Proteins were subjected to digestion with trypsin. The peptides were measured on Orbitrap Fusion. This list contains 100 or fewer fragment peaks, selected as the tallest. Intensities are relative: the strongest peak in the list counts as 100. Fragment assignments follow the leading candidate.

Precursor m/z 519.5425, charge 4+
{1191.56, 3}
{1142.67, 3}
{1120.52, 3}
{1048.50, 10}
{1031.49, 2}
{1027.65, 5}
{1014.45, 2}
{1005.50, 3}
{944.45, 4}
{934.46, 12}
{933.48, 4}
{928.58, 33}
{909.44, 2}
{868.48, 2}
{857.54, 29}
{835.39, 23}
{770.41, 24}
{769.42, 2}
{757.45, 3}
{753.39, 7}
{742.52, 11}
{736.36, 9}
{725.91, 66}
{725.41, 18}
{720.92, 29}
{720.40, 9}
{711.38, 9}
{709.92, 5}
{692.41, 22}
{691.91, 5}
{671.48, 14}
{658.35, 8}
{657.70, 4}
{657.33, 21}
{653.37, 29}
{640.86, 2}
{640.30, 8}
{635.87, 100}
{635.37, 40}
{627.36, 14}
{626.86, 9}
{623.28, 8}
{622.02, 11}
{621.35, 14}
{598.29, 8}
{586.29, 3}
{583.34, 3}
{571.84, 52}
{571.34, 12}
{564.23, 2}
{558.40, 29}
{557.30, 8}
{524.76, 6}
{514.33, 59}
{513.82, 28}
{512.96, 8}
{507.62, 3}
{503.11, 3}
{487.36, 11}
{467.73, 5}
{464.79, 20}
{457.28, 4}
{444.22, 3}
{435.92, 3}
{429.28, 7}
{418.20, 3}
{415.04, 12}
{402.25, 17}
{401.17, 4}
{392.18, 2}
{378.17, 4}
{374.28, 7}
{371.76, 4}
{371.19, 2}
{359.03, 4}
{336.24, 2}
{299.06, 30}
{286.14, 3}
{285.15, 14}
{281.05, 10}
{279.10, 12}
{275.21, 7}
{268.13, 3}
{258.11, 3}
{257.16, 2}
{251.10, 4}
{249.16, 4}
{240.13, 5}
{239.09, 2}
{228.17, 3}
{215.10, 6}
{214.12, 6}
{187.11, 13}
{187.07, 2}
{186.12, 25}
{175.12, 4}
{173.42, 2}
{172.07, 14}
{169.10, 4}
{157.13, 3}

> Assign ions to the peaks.
y(2) +KK 275.21
y(3) +V 374.28
y(4) +L 487.36
y(5) +A 558.40
y(6) +I 671.48
y(6)^2 336.24
y(7) +A 742.52
y(7)^2 371.76
y(8) +D 857.54
y(8)^2 429.28
y(9) +A 928.58
y(9)^2 464.79
y(10) +V 1027.65
y(10)^2 514.33
y(11) +D 1142.67
y(11)^2 571.84
y(12)^2 +Y 653.37
y(12)^3 435.92
y(13)^2 +L 709.92
y(17)^3 621.35
b(2) +NV 214.12
b(5) +DRT 586.29
b(6) +A 657.33
b(7) +L 770.41
b(8) +Y 933.48
b(9) +D 1048.50
b(9)^2 524.76
b(6)-NH3 640.30
b(7)-NH3 753.39
a(2) 186.12
int ADA 258.11
int DVA 286.14
int ADAI 371.19
int YDV 378.17
int LYD 392.18
int DVAD 401.17
int DRTA 444.22

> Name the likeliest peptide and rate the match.
NVDRTALYDVADAIALVKK (99%)

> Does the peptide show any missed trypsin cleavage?
Missed cleavage count: 2; located after R4 and K18.

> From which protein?
Large ribosomal subunit protein uL1 (rplA, A0A3E2V0V4, Enterocloster citroniae), residues 13 to 31; number of other genes with the same peptide: 1.

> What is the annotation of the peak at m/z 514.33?
At m/z 514.33 the ion is y(10)^2, which denotes the last 10 residues (VADAIALVKK), charge 2+.